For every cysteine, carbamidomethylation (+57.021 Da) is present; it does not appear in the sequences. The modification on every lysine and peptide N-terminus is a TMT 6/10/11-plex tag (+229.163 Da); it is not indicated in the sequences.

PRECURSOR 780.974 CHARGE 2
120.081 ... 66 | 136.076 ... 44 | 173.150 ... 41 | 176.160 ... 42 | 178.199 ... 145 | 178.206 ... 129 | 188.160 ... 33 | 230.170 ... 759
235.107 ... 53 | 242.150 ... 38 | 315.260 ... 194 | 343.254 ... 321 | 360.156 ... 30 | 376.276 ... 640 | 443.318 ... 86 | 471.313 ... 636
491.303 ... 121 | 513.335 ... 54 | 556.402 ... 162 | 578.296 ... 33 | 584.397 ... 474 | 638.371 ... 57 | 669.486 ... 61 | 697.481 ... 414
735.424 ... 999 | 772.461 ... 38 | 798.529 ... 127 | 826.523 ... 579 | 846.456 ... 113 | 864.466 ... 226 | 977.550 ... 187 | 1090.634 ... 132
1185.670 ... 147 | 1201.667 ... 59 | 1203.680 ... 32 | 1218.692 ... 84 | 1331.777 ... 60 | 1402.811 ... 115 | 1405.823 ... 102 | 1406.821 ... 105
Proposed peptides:
- LQLLEPFDK (prob. 99%)
Modifications: only the fixed ones | Elemental formula: C68[13C]8H123N13[15N]2O19 | Theoretical neutral mass: 1559.9329 Da | Matched intensity: 87% | Cleavages seen: 8 of 8 | Protein's organism: Mus musculus
Peak identities: F immonium 120.08; cleaved tag 230.17; int QL 242.15; a1 315.26; b1 343.25; int PFD 360.16; y1 376.28; a2 443.32; b2 471.31; y2 491.30; a3 556.40; b3 584.40; y3 638.37; a4 669.49; b4 697.48; y4 735.42; precursor-NH3^2 772.46; a5 798.53; b5 826.52; y5-H2O 846.46; y5 864.47; y6 977.55; y7 1090.63; b8 1185.67; y8-NH3 1201.67; y8 1218.69

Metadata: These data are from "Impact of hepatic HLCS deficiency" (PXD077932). The sample comes from Mus musculus. Enzyme used for proteolysis: trypsin. Instrument = Orbitrap Fusion Lumos; fragmentation = HCD.